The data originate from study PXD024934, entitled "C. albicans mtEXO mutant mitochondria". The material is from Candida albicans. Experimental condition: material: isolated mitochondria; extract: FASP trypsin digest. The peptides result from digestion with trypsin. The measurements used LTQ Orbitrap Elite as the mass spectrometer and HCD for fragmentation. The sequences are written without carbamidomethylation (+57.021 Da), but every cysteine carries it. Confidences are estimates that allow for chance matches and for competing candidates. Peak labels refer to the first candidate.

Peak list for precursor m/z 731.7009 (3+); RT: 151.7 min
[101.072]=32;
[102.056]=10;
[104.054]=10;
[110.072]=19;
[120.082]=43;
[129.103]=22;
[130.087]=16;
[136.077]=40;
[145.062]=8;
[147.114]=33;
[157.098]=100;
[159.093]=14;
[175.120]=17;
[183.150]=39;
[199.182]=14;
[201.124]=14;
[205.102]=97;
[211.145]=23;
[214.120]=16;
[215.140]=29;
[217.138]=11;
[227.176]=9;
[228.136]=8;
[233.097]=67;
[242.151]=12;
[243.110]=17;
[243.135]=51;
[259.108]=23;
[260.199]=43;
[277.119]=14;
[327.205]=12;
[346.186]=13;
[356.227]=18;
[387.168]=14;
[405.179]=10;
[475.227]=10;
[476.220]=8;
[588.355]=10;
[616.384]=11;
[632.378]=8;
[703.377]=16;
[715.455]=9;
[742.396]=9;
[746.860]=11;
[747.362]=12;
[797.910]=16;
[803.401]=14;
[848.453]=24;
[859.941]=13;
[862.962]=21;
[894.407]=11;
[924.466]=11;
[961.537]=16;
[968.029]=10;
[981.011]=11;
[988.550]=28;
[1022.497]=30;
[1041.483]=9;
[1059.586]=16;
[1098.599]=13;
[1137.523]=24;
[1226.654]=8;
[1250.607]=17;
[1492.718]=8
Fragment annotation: 147.11 [y1], 260.20 [y2], 588.36 [y5], 703.38 [y6], 1022.50 [y9], 1137.52 [y10], 1250.61 [y11], 1492.72 [y13], 746.86 [y13^2+], 803.40 [y14^2+], 859.94 [y15^2+], 924.47 [y16^2+], 981.01 [y17^2+], 233.10 [b2], 475.23 [b4], 129.10 [y1-18], 130.09 [y1-17], 205.10 [a2], 387.17 [internal DDR], 101.07 [immonium Q], 102.06 [immonium E], 104.05 [immonium M], 120.08 [immonium F], 747.36 [y13^2+ 13C]
Best candidate: TMLELLNQLDGFDDRGDIK - 0.99
Modified residues: none | Chemical formula: C94H153N25O33S | Calculated mass: 2192.0783 Da | Precursor error: +1.2 ppm | Cleavages seen: 12 of 18 | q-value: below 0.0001 | From protein: 26S proteasome regulatory subunit 4 homolog (RPT2, A0A1D8PIV7) | Precursor neutral mass: 2192.081 Da | Order not shown by the fragments: T1-M2, N7-Q8, G11-D13, R15-D17
Further peaks fit a co-eluting peptide: SGNPIIQAWQHLSETGSVLR [z=3] - 145.06 [b2], 175.12 [y1], 632.38 [y6], 848.45 [y8], 961.54 [y9], 1098.60 [y10], 1226.65 [y11]